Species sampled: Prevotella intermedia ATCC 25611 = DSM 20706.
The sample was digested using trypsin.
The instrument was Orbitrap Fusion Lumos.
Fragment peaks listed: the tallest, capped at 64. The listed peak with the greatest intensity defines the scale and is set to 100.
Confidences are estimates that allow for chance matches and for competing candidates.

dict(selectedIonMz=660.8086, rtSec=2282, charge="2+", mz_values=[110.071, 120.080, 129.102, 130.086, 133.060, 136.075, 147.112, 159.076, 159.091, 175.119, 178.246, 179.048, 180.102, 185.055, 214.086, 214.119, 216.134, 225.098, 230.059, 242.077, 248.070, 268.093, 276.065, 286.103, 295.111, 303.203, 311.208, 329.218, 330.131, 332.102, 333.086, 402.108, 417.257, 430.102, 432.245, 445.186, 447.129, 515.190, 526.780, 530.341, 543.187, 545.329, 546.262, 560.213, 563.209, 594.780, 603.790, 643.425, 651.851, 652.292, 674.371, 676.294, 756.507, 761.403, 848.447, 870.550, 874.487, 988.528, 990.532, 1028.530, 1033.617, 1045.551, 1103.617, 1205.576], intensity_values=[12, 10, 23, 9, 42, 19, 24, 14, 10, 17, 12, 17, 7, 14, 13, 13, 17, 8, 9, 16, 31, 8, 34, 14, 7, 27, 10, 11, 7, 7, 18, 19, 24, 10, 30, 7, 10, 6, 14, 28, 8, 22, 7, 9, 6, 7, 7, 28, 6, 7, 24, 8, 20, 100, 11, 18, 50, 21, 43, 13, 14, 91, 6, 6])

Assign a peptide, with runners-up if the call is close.
#1 N[+0.9840]C[+57.0215]GNLSEIEGVK (99%)

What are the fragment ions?
147.112 y1 +K, 303.203 y3 +GV, 432.245 y4 +E, 545.329 y5 +I, 674.371 y6 +E, 761.403 y7 +S, 874.487 y8 +L, 988.528 y9 +N, 1045.551 y10 +G, 1205.576 y11 +C[+57.0215], 276.065 b2 +N[+0.9840]C[+57.0215], 333.086 b3 +G, 447.129 b4 +N, 560.213 b5 +L, 129.102 y1-H2O, 130.086 y1-NH3, 1028.530 y10-NH3, 594.780 y11-NH3^2+, 430.102 b4-NH3, 543.187 b5-NH3, 248.070 a2, 652.292 prec-NH3^2+, 332.102 C[+57.0215]GN internal, 445.186 C[+57.0215]GNL internal

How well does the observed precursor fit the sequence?
Theory gives m/z 660.8086; the error is then -0.1 ppm.

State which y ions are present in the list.
y1, y3, y4, y5, y6, y7, y8, y9, y10 and y11.

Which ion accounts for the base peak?
That peak, m/z 761.403, is y7: the last 7 residues (SEIEGVK), charge 1+.